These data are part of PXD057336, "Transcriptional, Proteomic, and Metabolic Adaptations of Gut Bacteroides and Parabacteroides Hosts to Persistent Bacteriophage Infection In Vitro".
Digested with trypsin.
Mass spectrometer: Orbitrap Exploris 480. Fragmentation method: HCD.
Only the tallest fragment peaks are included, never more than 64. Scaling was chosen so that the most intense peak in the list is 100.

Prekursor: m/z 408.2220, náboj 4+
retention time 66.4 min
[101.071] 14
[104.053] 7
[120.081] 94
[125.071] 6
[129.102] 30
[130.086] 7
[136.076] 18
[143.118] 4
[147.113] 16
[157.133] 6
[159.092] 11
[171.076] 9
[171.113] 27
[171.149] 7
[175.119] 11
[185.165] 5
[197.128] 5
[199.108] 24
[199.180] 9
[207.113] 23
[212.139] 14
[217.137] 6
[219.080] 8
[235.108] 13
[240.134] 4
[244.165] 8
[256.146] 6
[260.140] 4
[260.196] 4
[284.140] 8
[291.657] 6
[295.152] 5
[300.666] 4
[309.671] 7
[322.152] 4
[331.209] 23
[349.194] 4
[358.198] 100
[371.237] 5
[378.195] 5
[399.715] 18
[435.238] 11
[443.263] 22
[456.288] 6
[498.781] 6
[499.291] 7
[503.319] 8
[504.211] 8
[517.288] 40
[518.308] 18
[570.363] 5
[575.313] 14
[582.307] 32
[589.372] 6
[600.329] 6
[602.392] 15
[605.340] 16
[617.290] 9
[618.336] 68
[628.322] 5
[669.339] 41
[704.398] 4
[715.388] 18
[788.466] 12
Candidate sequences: {"DMKEIQPWVDKIK": "90%"}
Formula: C74H120N18O21S
Theoretical neutral mass: 1628.8596 Da
Intensity explained: 18%
Bonds covered: 8 of 12
Species: Bacteroides intestinalis
Fragment annotation:
m/z 147.11: y1
m/z 260.20: y2
m/z 503.32: y4
m/z 602.39: y5
m/z 788.47: y6
m/z 443.26: y7^2
m/z 504.21: b4
m/z 617.29: b5
m/z 129.10: y1-H2O
m/z 130.09: y1-NH3
m/z 498.78: y8-NH3^2
m/z 219.08: a2
m/z 101.07: Q immonium
m/z 104.05: M immonium
m/z 159.09: W immonium